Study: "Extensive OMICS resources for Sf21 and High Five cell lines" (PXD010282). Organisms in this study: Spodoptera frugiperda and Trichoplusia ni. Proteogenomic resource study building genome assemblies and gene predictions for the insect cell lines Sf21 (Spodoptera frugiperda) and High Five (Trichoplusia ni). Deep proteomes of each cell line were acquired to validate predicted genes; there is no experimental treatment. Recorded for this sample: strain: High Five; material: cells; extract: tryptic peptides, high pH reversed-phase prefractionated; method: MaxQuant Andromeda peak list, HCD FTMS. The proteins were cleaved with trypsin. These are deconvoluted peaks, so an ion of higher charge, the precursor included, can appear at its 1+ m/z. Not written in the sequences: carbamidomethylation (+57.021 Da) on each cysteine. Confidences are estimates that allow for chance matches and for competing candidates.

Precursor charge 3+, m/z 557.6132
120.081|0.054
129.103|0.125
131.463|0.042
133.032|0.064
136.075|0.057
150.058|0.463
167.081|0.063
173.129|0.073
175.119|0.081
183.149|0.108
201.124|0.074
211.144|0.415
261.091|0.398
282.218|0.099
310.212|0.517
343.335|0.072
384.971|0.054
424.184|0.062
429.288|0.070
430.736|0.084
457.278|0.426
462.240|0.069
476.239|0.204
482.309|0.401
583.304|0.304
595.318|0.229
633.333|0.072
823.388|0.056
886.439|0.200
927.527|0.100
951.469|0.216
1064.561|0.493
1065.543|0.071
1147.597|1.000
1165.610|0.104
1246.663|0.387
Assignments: 150.058 is y(1); 595.318 is b(5); 951.469 is b(8); 476.239 is b(8)++; 1064.561 is b(9); 1165.610 is b(10); 583.304 is b(10)++; 261.091 is y(2)-H2O; 1147.597 is b(10)-H2O; 1246.663 is b(11)-H2O; 173.129 is int. TV-CO; 201.124 is int. TV
Matches: {"KLDTHPCVITVQEM": "strong, 90%"}
Modifications: only the fixed ones | Elemental formula: C71H119N19O23S2 | Intensity explained: 54% | Bonds covered: 5 of 13 | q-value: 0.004 | Protein match: Heat shock protein 75 kDa, mitochondrial (LOC113508241, A0A7E5X1F1) | Location: 593-606 | Organism: Trichoplusia ni | Termini: one end was not made by the enzyme | Order taken from the database: K1-H5, P6-V8, V11-E13